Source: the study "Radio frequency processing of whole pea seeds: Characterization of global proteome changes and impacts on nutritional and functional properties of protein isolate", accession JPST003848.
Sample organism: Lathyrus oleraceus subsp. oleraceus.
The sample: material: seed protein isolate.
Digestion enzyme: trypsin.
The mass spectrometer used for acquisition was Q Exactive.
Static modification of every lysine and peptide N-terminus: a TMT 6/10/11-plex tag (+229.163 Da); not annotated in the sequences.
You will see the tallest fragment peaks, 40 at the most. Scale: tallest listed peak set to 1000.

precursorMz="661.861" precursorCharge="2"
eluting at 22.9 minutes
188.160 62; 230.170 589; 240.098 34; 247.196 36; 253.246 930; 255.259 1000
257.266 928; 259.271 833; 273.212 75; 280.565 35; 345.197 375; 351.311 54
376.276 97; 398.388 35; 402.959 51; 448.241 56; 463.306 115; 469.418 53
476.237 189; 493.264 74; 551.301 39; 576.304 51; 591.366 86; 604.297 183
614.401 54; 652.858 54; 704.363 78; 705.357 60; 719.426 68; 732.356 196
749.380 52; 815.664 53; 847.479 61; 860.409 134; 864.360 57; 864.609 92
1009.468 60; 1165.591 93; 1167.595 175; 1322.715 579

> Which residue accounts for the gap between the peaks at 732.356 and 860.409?
The interval measures 128.053 and matches glutamine (Q), residue mass 128.059.

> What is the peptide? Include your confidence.
DMQQQSK (near certain)

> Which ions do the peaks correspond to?
230.170 (whole tag) | 345.197 (b1+) | 376.276 (y1+) | 448.241 (a2+) | 463.306 (y2+) | 476.237 (b2+) | 576.304 (a3+) | 591.366 (y3+) | 604.297 (b3+) | 652.858 (p-H2O++) | 704.363 (a4+) | 719.426 (y4+) | 732.356 (b4+) | 847.479 (y5+) | 860.409 (b5+) | 1322.715 (p+)

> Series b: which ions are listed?
b1, b2, b3, b4 and b5.

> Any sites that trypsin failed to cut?
None present.

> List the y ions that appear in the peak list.
y1, y2, y3, y4 and y5.